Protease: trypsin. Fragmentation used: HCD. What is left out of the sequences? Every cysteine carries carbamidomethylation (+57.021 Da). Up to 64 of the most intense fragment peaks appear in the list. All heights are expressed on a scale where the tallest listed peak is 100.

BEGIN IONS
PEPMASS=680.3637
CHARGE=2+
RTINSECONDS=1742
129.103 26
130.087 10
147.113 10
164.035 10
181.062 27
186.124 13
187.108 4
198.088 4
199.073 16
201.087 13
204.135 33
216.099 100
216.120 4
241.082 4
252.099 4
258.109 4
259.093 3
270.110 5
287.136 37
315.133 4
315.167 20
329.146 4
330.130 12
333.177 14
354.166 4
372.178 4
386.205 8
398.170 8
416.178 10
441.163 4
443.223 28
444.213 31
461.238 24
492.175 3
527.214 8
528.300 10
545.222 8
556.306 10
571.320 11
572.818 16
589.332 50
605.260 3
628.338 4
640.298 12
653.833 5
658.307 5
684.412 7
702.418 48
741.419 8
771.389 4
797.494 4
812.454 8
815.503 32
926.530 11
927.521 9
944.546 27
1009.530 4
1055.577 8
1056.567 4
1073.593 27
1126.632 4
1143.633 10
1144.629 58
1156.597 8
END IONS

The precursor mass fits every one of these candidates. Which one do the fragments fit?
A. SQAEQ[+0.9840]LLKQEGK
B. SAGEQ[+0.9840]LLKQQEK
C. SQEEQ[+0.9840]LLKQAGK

A - SQAEQ[+0.9840]LLKQEGK. The counts of b and y ions that match are 18 for A, 4 for B and 6 for C.

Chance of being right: 99%
Assigned peaks: 129.10 is y1-H2O; 130.09 is y1-NH3; 147.11 is y1; 186.12 is y2-H2O; 187.11 is y2-NH3; 198.09 is b2-H2O; 199.07 is b2-NH3; 201.09 is int. AE; 204.14 is y2; 216.10 is b2; 241.08 is int. EQ[+0.9840]-H2O; 258.11 is int. QE; 259.09 is int. EQ[+0.9840]; 270.11 is b3-NH3; 287.14 is b3; 315.13 is int. QEG; 315.17 is y3-H2O; 329.15 is int. QAE; 330.13 is int. AEQ[+0.9840]; 333.18 is y3; 354.17 is int. EQ[+0.9840]L-H2O; 372.18 is int. EQ[+0.9840]L; 386.21 is int. KQE; 398.17 is b4-H2O; 416.18 is b4; 443.22 is y4-H2O; 444.21 is y4-NH3; 461.24 is y4; 527.21 is b5-H2O; 545.22 is b5; 571.32 is y5-H2O; 572.82 is y10++; 589.33 is y5; 628.34 is y11-NH3++; 640.30 is b6-H2O; 658.31 is b6; 684.41 is y6-H2O; 702.42 is y6; 771.39 is b7; 797.49 is y7-H2O; 815.50 is y7; 926.53 is y8-H2O; 927.52 is y8-NH3; 944.55 is y8; 1009.53 is b9-H2O; 1055.58 is y9-H2O; 1056.57 is y9-NH3; 1073.59 is y9; 1144.63 is y10; 1156.60 is b10